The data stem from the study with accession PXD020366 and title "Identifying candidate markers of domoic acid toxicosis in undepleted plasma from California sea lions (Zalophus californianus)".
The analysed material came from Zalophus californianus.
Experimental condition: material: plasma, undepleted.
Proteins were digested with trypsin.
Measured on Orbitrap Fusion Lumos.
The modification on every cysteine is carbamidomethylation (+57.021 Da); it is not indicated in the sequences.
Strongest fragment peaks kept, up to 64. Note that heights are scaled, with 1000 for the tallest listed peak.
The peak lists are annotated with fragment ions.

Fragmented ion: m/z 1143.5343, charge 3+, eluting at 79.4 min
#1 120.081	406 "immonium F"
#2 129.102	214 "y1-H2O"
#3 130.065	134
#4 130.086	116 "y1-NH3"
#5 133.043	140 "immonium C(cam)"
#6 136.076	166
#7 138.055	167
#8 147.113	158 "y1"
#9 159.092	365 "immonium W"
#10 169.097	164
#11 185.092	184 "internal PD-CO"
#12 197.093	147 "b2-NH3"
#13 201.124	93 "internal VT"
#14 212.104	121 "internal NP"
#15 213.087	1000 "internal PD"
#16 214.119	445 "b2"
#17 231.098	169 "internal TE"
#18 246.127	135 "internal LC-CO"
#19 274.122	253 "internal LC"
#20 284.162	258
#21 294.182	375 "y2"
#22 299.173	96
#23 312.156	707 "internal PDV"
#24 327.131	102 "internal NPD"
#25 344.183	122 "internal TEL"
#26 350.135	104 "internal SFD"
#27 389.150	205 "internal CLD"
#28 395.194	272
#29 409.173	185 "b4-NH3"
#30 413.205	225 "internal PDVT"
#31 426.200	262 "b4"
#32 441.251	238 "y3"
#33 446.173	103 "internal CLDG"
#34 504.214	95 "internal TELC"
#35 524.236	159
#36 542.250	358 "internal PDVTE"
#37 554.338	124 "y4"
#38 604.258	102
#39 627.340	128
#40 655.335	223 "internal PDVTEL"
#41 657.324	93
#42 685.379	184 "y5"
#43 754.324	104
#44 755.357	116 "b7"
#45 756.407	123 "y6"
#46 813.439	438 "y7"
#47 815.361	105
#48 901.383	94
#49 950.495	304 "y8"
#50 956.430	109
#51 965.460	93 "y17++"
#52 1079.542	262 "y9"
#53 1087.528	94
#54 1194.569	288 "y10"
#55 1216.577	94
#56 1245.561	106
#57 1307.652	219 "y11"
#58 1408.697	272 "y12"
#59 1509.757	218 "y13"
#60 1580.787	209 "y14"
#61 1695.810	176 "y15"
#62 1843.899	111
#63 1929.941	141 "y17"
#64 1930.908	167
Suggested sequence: VNPDVTELCLDGWSFDATTLDEHGAMLFFK
Confidence in the match: 99%
Alternative assignments: none close
Modifications: only the fixed ones; Formula: C154H226N36O49S2; Calculated mass: 3427.5741 Da; Share of listed intensity explained: 79%; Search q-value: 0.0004; From protein: Hemopexin (HPX, A0A6J2C3G1); Protein positions: 44-73